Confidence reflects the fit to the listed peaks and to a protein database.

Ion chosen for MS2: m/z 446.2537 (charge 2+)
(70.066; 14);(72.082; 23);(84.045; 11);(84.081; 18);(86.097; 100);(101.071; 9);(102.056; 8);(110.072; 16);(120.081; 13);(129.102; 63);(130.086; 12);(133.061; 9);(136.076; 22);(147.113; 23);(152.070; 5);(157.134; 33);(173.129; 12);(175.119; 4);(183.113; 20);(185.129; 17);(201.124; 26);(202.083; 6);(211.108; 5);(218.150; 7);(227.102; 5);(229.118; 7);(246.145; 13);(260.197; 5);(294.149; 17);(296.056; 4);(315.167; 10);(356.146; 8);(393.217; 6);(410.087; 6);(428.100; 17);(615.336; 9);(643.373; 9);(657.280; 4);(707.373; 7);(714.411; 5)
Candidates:
1. LASNLVM[+15.9949]K (prob. 99%)
Mods: oxidation on M7
Error: +3.7 ppm
Matched intensity: 56%
Bonds covered: 4 of 7
Taxon: Caenorhabditis elegans
Fragment ions: 72.082 = imm(V), 84.081 = imm(K-NH3), 86.097 = imm(L/I), 129.102 = y1-H2O+, 130.086 = y1-NH3+, 147.113 = y1+, 157.134 = a2+, 185.129 = b2+, 294.149 = y2+, 315.167 = int. SNL, 393.217 = y3+, 643.373 = y6-CH4SO+, 707.373 = y6+, 714.411 = y7-CH4SO+

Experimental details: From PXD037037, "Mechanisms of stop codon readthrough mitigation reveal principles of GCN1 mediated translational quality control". Species in the dataset: Caenorhabditis elegans and Homo sapiens. Digestion was done with trypsin. For these measurements the instrument was Q Exactive HF and fragmentation was done by HCD.